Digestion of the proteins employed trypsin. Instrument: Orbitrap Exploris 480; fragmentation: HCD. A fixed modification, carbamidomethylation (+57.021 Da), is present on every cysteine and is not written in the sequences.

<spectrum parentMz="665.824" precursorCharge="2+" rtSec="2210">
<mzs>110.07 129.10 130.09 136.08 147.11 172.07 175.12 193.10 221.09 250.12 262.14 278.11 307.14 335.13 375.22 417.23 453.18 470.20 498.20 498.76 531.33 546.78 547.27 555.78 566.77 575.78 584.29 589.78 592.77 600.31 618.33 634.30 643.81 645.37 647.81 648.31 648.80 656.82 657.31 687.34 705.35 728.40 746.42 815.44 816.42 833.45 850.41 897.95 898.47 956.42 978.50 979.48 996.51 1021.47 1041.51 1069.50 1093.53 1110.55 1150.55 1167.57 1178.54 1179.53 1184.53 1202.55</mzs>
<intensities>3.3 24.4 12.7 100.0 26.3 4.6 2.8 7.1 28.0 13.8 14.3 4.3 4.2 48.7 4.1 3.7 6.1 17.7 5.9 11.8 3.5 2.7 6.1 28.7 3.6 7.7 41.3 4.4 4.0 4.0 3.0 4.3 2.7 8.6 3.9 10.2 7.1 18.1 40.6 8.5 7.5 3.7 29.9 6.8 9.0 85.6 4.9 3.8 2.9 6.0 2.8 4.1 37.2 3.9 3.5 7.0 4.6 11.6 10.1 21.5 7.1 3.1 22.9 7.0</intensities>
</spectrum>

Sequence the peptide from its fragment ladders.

The uncharged mass of the precursor at m/z 665.824 (2+) is 1329.633 Da.

For the y series, read from the C-terminus and start from water plus a proton (19.018):
y1 147.11: +128.09 = K
y2 262.14: +115.03 = D
y3 375.22: +113.08 = L/I
y4 531.33: +156.11 = R
y5 645.37: +114.04 = N
y6 746.42: +101.05 = T
y7 833.45: +87.03 = S
y8 996.51: +163.06 = Y
y9 1110.55: +114.04 = N
y10 1167.57: +57.02 = G
Step from the last y ion to MH+: 163.07 = Y

Series: b; read from: N-terminus; start: a proton (1.007):
b2 221.09: +220.08 = a gap that fits G + Y (order open)
b3 335.13: +114.04 = N
b4 498.20: +163.07 = Y
b(n) 956.42: +458.22 = a gap, not read here
b(n) 1069.50: +113.08 = L/I
b(n) 1184.53: +115.03 = D
Spacing between the final b ion and MH+ minus water: 128.10 = K

The matched peptide reads YGNYSTNRLDK and has a calculated mass of 1329.631 Da. The masses do not tell L from I, so that choice is not read from the ladders.

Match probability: 0.99
Assignments: 129.10: y(1)-H2O | 130.09: y(1)-NH3 | 136.08: imm(Y) | 147.11: y(1) | 172.07: int(GN) | 193.10: a(2) | 221.09: b(2) | 250.12: int(NY-CO) | 262.14: y(2) | 278.11: int(NY) | 307.14: a(3) | 335.13: b(3) | 375.22: y(3) | 417.23: y(7)(2+) | 470.20: b(8)-NH3(2+) | 498.20: b(4) | 498.76: y(8)(2+) | 531.33: y(4) | 546.78: y(9)-H2O(2+) | 547.27: y(9)-NH3(2+) | 555.78: y(9)(2+) | 575.78: y(10)-NH3(2+) | 584.29: y(10)(2+) | 592.77: b(10)(2+) | 645.37: y(5) | 656.82: precursor-H2O(2+) | 657.31: precursor-NH3(2+) | 728.40: y(6)-H2O | 746.42: y(6) | 815.44: y(7)-H2O | 816.42: y(7)-NH3 | 833.45: y(7) | 956.42: b(8) | 978.50: y(8)-H2O | 979.48: y(8)-NH3 | 996.51: y(8) | 1041.51: a(9) | 1069.50: b(9) | 1093.53: y(9)-NH3 | 1110.55: y(9) | 1150.55: y(10)-NH3 | 1167.57: y(10) | 1184.53: b(10)